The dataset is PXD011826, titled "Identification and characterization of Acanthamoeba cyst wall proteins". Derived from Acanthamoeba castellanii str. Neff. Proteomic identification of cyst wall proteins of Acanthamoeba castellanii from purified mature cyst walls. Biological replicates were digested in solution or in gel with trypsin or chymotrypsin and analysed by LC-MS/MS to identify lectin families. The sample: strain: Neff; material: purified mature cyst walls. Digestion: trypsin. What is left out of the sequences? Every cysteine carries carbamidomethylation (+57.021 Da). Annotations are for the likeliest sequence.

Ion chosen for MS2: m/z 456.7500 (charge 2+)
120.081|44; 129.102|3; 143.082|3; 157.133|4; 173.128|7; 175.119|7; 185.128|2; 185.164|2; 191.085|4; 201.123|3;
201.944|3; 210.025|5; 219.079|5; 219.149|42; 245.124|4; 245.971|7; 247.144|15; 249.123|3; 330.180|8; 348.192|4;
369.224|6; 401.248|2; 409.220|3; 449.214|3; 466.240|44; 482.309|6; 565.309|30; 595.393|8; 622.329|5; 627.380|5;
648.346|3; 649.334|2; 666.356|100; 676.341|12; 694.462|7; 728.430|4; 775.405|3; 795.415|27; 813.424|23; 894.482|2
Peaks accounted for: F immonium = 120.081 | int TV-28 = 173.128 | y1 = 175.119 | int TV = 201.123 | a2 = 219.149 | y2-17 = 245.124 | b2 = 247.144 | int FT = 249.123 | b3-18 = 330.180 | b3 = 348.192 | y3 = 409.220 | y4-17 = 449.214 | y4 = 466.240 | y5 = 565.309 | y6-18 = 648.346 | y6-17 = 649.334 | y6 = 666.356 | y7-18 = 795.415 | y7 = 813.424
Leading candidate: VFTVGFSR [99%]
Theoretical neutral mass: 911.4865 Da | Share of listed intensity explained: 79% | Source protein: Coronin (ACA1_260020, L8GFZ9) | Location: 231-238 | Measured neutral mass: 911.485 Da | Order taken from the database: F6-S7